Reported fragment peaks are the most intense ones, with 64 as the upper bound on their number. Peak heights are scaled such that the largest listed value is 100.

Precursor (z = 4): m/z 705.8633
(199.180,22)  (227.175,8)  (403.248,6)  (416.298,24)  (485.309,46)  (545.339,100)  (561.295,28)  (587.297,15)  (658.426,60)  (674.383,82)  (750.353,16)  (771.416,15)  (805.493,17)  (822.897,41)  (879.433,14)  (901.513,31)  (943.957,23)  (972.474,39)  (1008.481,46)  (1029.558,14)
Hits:
1. KGAVC[+57.0215]AYLETWHLDIEEFIELRK: 0.45
2. KGAVC[+57.0215]AYLETWHLDIEEFLELRK: 0.45
I/L variants: identical fragment masses.
Annotation for the first candidate: 403.25 y(6)++, 416.30 y(3), 545.34 y(4), 587.30 b(6), 658.43 y(5), 750.35 b(7), 771.42 y(12)++, 805.49 y(6), 822.90 b(14)++, 879.43 b(15)++, 943.96 b(16)++, 1008.48 b(17)++

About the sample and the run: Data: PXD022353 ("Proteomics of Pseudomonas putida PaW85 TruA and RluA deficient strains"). Derived from Pseudomonas putida KT2440. Cells grown in M9 glucose + casamino acids to mid-log (OD580 ~1.0); whole-cell proteome trypsin digested; label-free LC-MS/MS on Agilent 1200 nanoLC with LTQ Orbitrap XL; MaxQuant/Perseus quantification. enzyme=trypsin. Instrument: LTQ Orbitrap XL.